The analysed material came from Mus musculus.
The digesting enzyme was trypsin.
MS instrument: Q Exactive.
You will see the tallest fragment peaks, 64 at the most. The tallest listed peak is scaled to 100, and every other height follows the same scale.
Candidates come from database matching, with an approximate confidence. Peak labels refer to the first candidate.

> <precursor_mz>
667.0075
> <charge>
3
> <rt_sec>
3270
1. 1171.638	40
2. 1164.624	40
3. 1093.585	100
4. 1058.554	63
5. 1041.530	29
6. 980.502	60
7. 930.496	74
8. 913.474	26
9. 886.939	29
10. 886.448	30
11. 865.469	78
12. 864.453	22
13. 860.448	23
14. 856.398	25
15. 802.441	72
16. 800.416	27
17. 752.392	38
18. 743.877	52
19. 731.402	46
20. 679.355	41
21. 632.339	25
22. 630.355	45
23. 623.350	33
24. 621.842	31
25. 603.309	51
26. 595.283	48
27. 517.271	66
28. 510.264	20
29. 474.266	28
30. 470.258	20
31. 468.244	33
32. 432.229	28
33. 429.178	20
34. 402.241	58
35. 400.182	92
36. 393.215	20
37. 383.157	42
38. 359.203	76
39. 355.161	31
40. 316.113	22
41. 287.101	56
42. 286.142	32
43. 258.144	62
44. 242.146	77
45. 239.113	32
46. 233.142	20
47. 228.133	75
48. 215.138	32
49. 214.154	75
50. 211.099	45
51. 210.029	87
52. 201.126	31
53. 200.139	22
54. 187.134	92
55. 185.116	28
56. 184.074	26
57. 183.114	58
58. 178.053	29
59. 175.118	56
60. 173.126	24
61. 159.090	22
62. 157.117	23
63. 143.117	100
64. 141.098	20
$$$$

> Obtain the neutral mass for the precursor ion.
1998.001 Da. Working: subtract the proton mass 1.00728 from the m/z, then multiply by 3.

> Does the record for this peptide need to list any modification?
Yes, report carbamidomethylation on D3.

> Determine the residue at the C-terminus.
R, arginine.

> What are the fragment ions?
175.118 y1 +R, 474.266 y4 +DLA, 603.309 y5 +E, 731.402 y6 +K, 802.441 y7 +A, 930.496 y8 +Q, 1058.554 y9 +Q, 1171.638 y10 +L, 621.842 y11^2 +A, 679.355 y12^2 +D, 743.877 y13^2 +E, 800.416 y14^2 +L, 886.448 y15^2 +D(+57.02), 228.133 b2 +LN, 400.182 b3 +D(+57.02), 393.215 y7-17^2, 913.474 y8-17, 1041.530 y9-17, 383.157 b3-17, 200.139 a2, 316.113 EDA internal

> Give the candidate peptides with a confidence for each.
#1 LND(+57.02)LEDALQQAKEDLAR	90%